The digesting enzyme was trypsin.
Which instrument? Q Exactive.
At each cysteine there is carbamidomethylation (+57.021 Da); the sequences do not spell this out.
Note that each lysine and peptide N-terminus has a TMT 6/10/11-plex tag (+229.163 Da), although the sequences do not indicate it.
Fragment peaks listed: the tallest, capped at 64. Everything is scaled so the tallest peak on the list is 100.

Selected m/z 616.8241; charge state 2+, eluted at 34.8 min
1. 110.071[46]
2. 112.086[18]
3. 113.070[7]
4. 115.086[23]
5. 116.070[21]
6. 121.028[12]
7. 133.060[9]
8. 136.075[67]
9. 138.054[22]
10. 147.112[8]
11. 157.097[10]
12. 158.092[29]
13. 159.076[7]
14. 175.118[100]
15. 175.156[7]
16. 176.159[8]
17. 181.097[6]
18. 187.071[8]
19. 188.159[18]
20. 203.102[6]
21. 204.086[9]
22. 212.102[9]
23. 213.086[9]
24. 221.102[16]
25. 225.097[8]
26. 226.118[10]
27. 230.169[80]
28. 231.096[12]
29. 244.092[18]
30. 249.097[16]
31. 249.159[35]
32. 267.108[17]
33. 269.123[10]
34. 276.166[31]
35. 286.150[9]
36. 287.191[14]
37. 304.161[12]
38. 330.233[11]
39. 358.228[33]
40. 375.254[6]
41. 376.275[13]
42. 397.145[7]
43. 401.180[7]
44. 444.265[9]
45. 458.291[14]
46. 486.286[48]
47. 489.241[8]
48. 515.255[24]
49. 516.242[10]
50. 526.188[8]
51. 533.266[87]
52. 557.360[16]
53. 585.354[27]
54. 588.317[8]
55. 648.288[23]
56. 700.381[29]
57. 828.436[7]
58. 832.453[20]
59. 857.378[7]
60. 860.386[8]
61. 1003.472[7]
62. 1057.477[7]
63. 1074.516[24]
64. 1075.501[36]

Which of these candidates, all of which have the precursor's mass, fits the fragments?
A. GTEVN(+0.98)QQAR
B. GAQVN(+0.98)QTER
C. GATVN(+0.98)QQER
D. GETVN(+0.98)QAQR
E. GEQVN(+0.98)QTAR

GAQVN(+0.98)QTER, candidate B.

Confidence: 0.99
Ion assignments: 175.118 = y1; 304.161 = y2; 533.266 = y4; 648.288 = y5; 287.191 = b1; 358.228 = b2; 486.286 = b3; 585.354 = b4; 700.381 = b5; 828.436 = b6; 158.092 = y1-NH3; 286.150 = y2-H2O; 515.255 = y4-H2O; 516.242 = y4-NH3; 330.233 = a2; 458.291 = a3; 557.360 = a4; 112.086 = Imm-R-NH3; 230.169 = intact tag